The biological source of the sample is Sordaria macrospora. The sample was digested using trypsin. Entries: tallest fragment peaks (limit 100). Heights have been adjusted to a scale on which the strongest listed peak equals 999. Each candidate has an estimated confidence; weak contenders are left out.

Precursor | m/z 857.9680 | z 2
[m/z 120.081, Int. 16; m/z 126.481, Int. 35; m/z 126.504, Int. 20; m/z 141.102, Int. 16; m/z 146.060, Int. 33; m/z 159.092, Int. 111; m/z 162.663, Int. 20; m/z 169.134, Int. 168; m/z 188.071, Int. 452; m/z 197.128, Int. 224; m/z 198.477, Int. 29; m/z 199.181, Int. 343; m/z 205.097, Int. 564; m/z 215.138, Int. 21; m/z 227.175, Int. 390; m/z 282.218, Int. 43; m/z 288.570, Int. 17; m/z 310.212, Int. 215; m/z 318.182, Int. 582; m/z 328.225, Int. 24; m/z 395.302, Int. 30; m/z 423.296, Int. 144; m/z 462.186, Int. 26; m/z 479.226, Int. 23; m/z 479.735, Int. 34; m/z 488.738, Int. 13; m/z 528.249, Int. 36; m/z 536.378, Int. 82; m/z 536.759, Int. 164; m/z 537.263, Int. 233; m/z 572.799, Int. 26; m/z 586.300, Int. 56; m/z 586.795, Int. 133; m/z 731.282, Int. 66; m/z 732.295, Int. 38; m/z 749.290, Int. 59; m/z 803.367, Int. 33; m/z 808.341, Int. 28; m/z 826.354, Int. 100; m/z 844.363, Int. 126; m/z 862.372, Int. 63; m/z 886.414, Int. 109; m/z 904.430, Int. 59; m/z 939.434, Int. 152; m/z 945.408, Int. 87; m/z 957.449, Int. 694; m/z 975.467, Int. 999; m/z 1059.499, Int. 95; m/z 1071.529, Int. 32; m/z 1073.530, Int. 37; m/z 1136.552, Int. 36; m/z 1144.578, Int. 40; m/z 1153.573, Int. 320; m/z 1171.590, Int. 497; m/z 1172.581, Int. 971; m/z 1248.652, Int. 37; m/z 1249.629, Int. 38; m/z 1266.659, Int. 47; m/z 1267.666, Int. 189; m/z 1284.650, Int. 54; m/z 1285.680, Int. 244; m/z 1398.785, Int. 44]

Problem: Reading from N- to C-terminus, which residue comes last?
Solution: Tryptophan [W].

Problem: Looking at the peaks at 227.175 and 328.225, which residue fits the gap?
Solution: A residue mass of 101.048, that of threonine (T), matches the observed gap of 101.050.

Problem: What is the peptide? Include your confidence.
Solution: LLTGTSDDTAPVILLW
Probability: 99%
Other possibilities: none found

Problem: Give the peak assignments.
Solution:
- 205.10: y1
- 318.18: y2
- 227.18: b2
- 328.23: b3
- 803.37: b8
- 904.43: b9
- 975.47: b10
- 1171.59: b12
- 1284.65: b13
- 310.21: b3-H2O
- 886.41: b9-H2O
- 957.45: b10-H2O
- 1153.57: b12-H2O
- 1266.66: b13-H2O
- 199.18: a2
- 169.13: int(PV-CO)
- 197.13: int(PV)
- 215.14: int(LT)
- 423.30: int(PVIL)
- 536.38: int(PVILL)
- 159.09: imm(W)